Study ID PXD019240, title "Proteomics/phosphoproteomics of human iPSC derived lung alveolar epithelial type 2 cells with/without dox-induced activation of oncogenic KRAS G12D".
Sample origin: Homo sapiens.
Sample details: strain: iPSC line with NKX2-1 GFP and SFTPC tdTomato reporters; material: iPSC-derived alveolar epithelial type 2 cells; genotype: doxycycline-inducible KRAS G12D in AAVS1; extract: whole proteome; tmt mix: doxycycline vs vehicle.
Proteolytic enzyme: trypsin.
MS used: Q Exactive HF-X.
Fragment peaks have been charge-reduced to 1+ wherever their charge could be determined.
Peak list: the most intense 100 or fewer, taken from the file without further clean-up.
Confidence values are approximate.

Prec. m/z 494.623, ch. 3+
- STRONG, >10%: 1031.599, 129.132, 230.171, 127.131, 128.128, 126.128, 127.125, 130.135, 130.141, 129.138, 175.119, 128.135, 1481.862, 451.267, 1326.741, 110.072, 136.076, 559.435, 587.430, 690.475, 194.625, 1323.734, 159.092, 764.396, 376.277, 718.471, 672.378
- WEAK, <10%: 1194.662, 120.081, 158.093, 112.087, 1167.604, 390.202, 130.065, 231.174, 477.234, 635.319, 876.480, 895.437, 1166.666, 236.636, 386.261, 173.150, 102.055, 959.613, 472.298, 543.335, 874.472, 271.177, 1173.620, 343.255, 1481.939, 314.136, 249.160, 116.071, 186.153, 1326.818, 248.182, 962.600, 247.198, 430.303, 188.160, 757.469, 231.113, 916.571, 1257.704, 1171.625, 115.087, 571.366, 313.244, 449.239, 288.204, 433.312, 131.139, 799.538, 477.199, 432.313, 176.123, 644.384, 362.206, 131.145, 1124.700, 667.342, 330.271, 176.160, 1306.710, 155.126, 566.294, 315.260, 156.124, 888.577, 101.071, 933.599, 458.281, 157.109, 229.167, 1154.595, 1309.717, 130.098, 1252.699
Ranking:
#1 [TMT6plex]-K[TMT6plex]MPTDYIR (firm)
Bond coverage: 7 of 7
Protein match: GRAM domain-containing protein 4 (GRAMD4, Q6IC98)
Protein positions: 477-484
Taxon: Homo sapiens
Measured neutral mass: 1480.847 Da
Peak annotations: 112.087 (immonium R-NH3) | 126.128 (reporter ion) | 127.125 (reporter ion) | 127.131 (reporter ion) | 128.128 (reporter ion) | 128.135 (reporter ion) | 129.132 (reporter ion) | 129.138 (reporter ion) | 130.135 (reporter ion) | 130.141 (reporter ion) | 131.139 (reporter ion) | 131.145 (reporter ion) | 136.076 (immonium Y) | 157.109 (y1-H2O) | 158.093 (y1-NH3) | 175.119 (y1) | 176.123 (y1 isotope) | 230.171 (cleaved tag) | 231.174 (cleaved tag isotope) | 271.177 (y2-NH3) | 288.204 (y2) | 314.136 (int PTD) | 451.267 (y3) | 477.199 (int PTDY) | 559.435 (a1) | 566.294 (y4) | 587.430 (b1) | 667.342 (y5) | 690.475 (a2) | 718.471 (b2) | 764.396 (y6) | 888.577 (a4) | 895.437 (y7) | 916.571 (b4) | 1031.599 (b5) | 1166.666 (a6) | 1194.662 (b6) | 1481.862 (prec)